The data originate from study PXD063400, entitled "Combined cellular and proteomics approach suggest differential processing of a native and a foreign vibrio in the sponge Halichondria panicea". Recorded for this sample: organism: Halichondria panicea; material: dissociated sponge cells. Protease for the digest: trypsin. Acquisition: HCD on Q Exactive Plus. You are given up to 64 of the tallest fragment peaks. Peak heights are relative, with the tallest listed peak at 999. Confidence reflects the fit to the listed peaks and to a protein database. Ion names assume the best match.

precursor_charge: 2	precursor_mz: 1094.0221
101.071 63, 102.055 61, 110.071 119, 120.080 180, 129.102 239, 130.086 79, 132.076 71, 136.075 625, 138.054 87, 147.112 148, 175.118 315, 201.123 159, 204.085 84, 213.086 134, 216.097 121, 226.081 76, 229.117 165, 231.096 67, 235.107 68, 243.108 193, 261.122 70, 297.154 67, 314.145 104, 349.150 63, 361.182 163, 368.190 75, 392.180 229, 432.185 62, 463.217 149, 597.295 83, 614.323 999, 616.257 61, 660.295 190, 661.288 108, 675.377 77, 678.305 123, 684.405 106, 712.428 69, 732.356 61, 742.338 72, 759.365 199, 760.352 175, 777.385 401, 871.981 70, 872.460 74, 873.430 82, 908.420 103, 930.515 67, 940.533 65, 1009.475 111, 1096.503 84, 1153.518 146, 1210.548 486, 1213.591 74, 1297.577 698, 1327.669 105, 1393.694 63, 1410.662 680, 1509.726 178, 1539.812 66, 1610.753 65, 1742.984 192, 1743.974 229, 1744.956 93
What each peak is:
- 175.118: y1 +R
- 361.182: y3 +AD
- 1509.726: y15
- 229.117: b2 +DL
- 392.180: b3 +Y
- 463.217: b4 +A
- 678.305: b6 +NT
- 660.295: b6-H2O
- 201.123: a2
- 216.097: internal-GGT
- 349.150: internal-YAN
- 136.075: Y immonium
Interpretation: DLYANTALSGGTTMYPGIADR
Probability correct: 0.85
Other candidates: none in contention
Modifications: none
Molecular formula: C94H147N25O33S
Error: -0.8 ppm
Cleavages seen: 6 of 20
Precursor neutral mass: 2186.030 Da
Residues the ladder does not order: D1-L2, N5-T6, A7-I18, A19-D20